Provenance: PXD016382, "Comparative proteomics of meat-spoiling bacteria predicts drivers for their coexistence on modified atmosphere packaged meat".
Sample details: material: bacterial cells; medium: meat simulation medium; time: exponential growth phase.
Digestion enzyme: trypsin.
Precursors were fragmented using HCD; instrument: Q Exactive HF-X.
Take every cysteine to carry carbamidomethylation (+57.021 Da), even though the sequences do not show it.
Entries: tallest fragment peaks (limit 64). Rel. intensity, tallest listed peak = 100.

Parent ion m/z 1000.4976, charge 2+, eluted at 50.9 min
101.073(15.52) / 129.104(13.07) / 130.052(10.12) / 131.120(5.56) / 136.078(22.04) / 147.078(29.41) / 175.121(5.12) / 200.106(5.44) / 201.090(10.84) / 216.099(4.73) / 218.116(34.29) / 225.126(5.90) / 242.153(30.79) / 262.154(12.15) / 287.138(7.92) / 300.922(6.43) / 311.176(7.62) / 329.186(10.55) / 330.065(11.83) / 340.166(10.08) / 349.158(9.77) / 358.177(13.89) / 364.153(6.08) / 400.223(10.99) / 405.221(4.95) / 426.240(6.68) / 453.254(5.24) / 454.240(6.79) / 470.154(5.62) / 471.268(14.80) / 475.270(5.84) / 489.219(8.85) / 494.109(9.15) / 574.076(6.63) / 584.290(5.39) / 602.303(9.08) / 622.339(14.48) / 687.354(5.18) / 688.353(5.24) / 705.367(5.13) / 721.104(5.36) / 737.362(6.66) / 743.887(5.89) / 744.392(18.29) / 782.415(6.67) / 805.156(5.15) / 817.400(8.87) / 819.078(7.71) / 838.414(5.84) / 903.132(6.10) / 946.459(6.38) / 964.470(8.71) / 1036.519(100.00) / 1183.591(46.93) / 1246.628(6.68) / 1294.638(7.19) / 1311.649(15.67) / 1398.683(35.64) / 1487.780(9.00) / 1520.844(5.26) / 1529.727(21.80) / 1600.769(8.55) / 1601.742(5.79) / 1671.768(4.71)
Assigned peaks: y1 (175.121) | y2 (262.154) | y4 (475.270) | y5 (622.339) | y6 (737.362) | y7 (838.414) | y9 (1036.519) | y10 (1183.591) | y11 (1311.649) | y12 (1398.683) | y13 (1529.727) | y14 (1600.769) | b3 (329.186) | b4 (400.223) | b6 (602.303) | b8 (817.400) | b9 (964.470) | b3-H2O (311.176) | b5-H2O (453.254) | b5-NH3 (454.240) | b6-H2O (584.290) | b9-H2O (946.459) | int(QA) (200.106) | int(SQ) (216.099) | int(SQA) (287.138) | int(SQAA) (358.177) | int(TDF) (364.153) | immonium Q (101.073)
Interpretation: LSQAAMSQFPTTDFNVSR [0.98]
Formula: C86H134N24O29S
Error: +16.9 ppm
Explained intensity: 53%
Bond coverage: 13 of 17
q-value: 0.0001
From protein: Putative pyruvate, phosphate dikinase regulatory protein (RAK27_04905, A0AAW9K6T9)
Protein's organism: Carnobacterium maltaromaticum
Precursor neutral mass: 1998.981 Da